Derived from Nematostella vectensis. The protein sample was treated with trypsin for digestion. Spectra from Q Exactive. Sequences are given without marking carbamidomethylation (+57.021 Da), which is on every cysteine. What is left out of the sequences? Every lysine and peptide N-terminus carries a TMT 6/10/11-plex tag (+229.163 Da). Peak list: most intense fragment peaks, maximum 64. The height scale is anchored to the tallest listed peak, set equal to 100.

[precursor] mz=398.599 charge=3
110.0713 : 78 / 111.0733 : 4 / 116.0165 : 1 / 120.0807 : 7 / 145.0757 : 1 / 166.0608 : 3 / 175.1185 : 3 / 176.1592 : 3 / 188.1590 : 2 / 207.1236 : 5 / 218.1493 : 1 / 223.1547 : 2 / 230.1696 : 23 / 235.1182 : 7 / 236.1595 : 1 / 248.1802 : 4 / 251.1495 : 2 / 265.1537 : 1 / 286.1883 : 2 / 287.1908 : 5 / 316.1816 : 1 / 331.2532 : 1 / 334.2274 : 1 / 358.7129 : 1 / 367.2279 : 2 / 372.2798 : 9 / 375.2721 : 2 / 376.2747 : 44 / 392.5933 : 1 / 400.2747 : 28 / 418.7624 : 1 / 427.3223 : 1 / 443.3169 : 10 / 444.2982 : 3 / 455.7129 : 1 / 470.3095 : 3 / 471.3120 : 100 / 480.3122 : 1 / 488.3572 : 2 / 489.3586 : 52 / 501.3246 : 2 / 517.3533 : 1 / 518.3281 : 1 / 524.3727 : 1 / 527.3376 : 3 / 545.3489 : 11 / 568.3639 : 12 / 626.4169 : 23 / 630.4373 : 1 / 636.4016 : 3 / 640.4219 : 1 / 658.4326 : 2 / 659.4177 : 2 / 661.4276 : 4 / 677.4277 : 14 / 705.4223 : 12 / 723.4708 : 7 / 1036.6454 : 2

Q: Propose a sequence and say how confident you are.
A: GLAPHLK - firm

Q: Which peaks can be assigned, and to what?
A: 471.3120 = b3; 110.0713 = Imm-H; 489.3586 = y2; 376.2747 = y1; 400.2747 = b2; 626.4169 = y3; 230.1696 = cleaved tag; 677.4277 = a5; 705.4223 = b5; 568.3639 = b4; 443.3169 = a3; 372.2798 = a2; 723.4708 = y4; 235.1182 = internal PH; 207.1236 = internal PH-CO; 287.1908 = b1; 111.0733 = Imm-H iso1; 251.1495 = internal HL; 223.1547 = internal HL-CO; 392.5933 = parent-H2O^3+

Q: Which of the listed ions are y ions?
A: y1, y2, y3 and y4.

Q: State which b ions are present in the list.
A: b1, b2, b3, b4 and b5.

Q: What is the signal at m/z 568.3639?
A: m/z 568.3639 is assigned as b4, that is, the first 4 residues (GLAP), charge 1+.